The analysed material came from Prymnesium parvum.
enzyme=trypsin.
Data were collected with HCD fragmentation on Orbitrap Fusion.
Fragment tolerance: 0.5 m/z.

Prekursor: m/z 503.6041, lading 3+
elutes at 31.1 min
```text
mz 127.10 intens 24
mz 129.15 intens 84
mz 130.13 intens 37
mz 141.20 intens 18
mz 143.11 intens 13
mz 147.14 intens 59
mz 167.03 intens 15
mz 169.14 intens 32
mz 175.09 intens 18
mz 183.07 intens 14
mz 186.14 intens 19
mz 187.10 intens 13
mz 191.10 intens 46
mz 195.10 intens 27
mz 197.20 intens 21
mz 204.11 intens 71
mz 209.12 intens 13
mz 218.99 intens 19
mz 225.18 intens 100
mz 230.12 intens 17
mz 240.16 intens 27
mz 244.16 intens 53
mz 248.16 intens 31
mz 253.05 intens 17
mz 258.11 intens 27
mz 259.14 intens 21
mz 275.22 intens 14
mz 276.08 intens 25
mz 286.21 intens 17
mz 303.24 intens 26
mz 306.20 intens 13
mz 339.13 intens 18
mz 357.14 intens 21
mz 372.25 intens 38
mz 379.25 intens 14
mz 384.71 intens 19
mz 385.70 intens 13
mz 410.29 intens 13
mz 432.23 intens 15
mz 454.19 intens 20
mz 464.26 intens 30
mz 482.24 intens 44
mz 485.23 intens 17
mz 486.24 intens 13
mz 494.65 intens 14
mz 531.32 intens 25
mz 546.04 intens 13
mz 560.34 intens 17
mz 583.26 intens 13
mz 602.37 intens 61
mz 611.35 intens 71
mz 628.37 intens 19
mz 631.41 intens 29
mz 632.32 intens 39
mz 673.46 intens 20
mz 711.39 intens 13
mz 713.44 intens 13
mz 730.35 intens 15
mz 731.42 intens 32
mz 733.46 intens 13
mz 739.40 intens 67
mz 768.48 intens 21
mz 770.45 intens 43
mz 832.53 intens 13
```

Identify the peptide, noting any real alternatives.
ERPVEQPAAVSTPK [very high]

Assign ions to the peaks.
mz,ion
147.14,y1+
244.16,y2+
432.23,y4+
531.32,y5+
602.37,y6+
770.45,y8+
286.21,b2+
482.24,b4+
611.35,b5+
306.20,b5++
739.40,b6+
129.15,y1-H2O+
464.26,b4-H2O+
711.39,a6+

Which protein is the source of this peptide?
Vesicle-fusing ATPase (AB1Y20_005178, A0AB34J5U5), residues 89 to 102.

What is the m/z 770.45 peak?
That's y8+ at m/z 770.45, in other words the last 8 residues (PAAVSTPK), charge 1+.